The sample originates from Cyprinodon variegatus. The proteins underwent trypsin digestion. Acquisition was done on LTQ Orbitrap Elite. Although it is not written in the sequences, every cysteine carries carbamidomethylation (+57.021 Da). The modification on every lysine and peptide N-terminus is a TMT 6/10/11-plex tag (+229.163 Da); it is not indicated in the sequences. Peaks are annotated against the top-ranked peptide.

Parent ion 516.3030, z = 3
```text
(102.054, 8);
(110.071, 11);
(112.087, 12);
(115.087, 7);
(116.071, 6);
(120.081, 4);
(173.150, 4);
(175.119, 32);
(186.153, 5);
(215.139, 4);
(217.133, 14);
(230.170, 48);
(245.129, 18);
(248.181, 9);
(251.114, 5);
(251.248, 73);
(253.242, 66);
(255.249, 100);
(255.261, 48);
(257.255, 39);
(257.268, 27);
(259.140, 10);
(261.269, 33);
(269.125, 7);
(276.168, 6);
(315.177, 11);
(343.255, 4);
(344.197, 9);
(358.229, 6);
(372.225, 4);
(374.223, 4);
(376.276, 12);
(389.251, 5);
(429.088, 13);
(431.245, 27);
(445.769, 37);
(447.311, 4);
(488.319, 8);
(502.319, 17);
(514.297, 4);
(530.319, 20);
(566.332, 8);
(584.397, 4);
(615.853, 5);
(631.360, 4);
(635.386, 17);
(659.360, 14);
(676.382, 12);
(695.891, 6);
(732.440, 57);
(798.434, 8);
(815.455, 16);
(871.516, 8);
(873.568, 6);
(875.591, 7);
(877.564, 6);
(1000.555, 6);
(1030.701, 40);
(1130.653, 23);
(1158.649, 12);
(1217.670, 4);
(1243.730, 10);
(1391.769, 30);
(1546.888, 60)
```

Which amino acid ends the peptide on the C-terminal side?
That is arginine (R).

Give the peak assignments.
175.119: y(1)+, 276.168: y(2)+, 389.251: y(3)+, 488.319: y(4)+, 635.386: y(5)+, 732.440: y(6)+, 615.853: y(11)++, 374.223: b(2)+, 431.245: b(3)+, 530.319: b(4)+, 659.360: b(5)+, 815.455: b(6)+, 1158.649: b(9)+, 259.140: y(2)-NH3+, 372.225: y(3)-NH3+, 871.516: y(7)-NH3+, 1000.555: y(8)-NH3+, 798.434: b(6)-NH3+, 502.319: a(4)+, 631.360: a(5)+, 1130.653: a(9)+, 1546.888: precursor+, 344.197: internal PFV, 102.054: E immonium, 112.087: R-NH3 immonium, 120.081: F immonium, 230.170: cleaved tag

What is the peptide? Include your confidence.
SGGVERPFVLTR (confidence 0.99)

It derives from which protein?
Neutral alpha-glucosidase AB (A0A3Q2CWG7), residues 599 to 610; number of other genes with the same peptide: 2.

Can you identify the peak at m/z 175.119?
Ion y(1)+ is the peak at m/z 175.119: the last residue (R), charge 1+.